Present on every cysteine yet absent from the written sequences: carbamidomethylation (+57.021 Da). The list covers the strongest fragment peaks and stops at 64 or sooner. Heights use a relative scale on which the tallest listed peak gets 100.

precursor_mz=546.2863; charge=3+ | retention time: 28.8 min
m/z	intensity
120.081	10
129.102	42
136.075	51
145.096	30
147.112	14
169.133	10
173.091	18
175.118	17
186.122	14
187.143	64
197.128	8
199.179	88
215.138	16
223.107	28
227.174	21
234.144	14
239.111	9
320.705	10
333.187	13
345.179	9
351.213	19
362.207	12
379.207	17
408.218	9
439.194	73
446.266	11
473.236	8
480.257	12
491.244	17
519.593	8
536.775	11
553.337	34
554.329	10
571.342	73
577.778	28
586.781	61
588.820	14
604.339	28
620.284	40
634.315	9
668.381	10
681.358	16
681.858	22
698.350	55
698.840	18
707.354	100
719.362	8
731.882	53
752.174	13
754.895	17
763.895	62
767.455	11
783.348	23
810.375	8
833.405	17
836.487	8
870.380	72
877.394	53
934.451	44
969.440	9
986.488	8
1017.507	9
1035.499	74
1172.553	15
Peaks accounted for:
147.11	y(1) +K
234.14	y(2) +S
491.24	y(4) +EQ
620.28	y(5) +E
783.35	y(6) +Y
870.38	y(7) +S
969.44	y(8) +V
571.34	b(5)
767.46	b(7) +PV
129.10	y(1)-H2O
345.18	y(3)-NH3
173.09	y(3)-NH3^2+
473.24	y(4)-H2O
169.13	b(3)-H2O^2+
553.34	b(5)-H2O
836.49	b(8)-H2O
136.08	Imm-Y
Proposed sequence: KLIDTPVSYEEQSK, secure
Modifications: none; Elemental formula: C72H117N17O26; Bonds covered: 8 of 13; Protein match: Exocyst complex component 2 (sec-5, Q22706); Organism: Caenorhabditis elegans; Measured neutral mass: 1635.837 Da

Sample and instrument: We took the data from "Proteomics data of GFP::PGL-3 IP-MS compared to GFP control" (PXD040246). The analysed material came from Caenorhabditis elegans. Conditions of this sample: material: embryos; treatment: heat stress (26 °C); extract: GFP-Trap immunoprecipitation. Protease used: trypsin. Spectra were acquired by HCD fragmentation; the instrument was Orbitrap Exploris 480.